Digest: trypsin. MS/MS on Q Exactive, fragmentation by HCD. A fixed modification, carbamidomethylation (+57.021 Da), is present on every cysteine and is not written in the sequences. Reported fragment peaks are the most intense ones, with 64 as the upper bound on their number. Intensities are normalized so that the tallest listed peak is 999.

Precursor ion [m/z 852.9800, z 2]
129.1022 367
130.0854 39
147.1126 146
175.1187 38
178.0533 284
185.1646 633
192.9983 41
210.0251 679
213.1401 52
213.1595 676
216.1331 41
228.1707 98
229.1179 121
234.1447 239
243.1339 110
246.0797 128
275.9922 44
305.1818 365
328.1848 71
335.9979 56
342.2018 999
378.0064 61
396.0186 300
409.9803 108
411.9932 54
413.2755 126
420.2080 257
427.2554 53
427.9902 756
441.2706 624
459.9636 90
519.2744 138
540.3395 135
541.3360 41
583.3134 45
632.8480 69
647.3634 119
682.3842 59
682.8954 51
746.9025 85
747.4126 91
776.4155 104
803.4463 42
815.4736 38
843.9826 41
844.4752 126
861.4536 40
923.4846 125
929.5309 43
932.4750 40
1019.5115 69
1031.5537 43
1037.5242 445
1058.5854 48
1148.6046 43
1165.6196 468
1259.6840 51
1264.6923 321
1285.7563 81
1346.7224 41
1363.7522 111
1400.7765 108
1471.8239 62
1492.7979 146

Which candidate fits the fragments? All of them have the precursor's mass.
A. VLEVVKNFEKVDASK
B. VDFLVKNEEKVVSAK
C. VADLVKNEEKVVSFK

A, which is VLEVVKNFEKVDASK.

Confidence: very strong
Peak identities: y1 at 147.11, y2 at 234.14, y3 at 305.18, y4 at 420.21, y5 at 519.27, y7 at 776.42, y8 at 923.48, y9 at 1037.52, y10 at 1165.62, y10^2 at 583.31, y11 at 1264.69, y11^2 at 632.85, y12 at 1363.75, y12^2 at 682.38, y13 at 1492.80, y13^2 at 746.90, y14^2 at 803.45, b2 at 213.16, b3 at 342.20, b4 at 441.27, b5 at 540.34, b9 at 1058.59, b11 at 1285.76, b12 at 1400.78, b13 at 1471.82, y1-18 at 129.10, y1-17 at 130.09, y2-18 at 216.13, y9-18 at 1019.51, y12-17 at 1346.72, a2 at 185.16, a4 at 413.28, internal-VK at 228.17, internal-EV at 229.12, internal-LE at 243.13, internal-EVV at 328.18